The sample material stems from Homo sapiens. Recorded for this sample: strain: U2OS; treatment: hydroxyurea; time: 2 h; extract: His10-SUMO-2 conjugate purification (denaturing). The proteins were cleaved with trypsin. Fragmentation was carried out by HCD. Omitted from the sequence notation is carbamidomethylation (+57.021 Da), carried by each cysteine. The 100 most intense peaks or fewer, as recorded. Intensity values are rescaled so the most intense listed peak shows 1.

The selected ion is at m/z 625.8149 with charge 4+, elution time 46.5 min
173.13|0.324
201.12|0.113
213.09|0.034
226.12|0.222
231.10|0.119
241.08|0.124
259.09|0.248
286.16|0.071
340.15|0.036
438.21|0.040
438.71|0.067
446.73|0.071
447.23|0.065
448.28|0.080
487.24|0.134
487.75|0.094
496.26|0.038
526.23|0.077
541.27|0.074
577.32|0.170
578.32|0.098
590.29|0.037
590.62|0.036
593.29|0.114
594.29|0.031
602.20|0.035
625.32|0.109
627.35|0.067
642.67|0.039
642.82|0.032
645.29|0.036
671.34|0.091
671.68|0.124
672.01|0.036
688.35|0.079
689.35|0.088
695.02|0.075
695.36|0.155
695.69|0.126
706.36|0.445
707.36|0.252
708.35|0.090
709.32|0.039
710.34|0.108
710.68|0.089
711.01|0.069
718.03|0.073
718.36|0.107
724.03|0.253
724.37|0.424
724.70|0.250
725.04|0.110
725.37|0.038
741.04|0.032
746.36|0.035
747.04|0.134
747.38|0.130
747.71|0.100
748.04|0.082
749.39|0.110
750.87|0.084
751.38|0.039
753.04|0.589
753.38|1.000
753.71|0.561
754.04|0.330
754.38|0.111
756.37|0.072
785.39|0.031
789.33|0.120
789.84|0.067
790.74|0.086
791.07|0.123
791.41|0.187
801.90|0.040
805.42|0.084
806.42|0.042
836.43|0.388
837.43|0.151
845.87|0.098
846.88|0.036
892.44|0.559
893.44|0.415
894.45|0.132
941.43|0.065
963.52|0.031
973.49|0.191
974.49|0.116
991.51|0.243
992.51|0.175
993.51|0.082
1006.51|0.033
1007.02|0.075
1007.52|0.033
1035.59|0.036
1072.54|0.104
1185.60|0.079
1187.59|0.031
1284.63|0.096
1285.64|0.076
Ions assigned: 226.12 b2-18, 487.24 y8^2, 487.75 y8^2 isotope, 645.29 b7-18, 671.34 y17^3, 671.68 y17^3 isotope, 672.01 y17^3 2nd isotope, 695.02 y18^3, 695.36 y18^3 isotope, 695.69 y18^3 2nd isotope, 718.36 y12-18^2, 724.03 y19^3, 724.37 y19^3 isotope, 724.70 y19^3 2nd isotope, 725.04 y19^3 3rd isotope, 749.39 y6, 753.04 y20^3, 753.38 y20^3 isotope, 753.71 y20^3 2nd isotope, 754.04 y20^3 3rd isotope, 785.39 b21^3, 790.74 y21^3, 791.07 y21^3 isotope, 791.41 y21^3 2nd isotope, 805.42 y13^2, 836.43 y7, 837.43 y7 isotope, 973.49 y8, 974.49 y8 isotope, 1006.51 y17^2, 1007.02 y17^2 isotope, 1007.52 y17^2 2nd isotope, 1072.54 y9, 1185.60 y21^2
Best match: [+43.0058]-SLSSASSLDRHMLVHSGERPYK, 0.99
Formula: C105H170N34O35S
Precursor error: +0.7 ppm
Bond coverage: 11 of 21
Species: Homo sapiens
Order not fixed by the main ion series: S6-D9, R10-L13, G17-Y21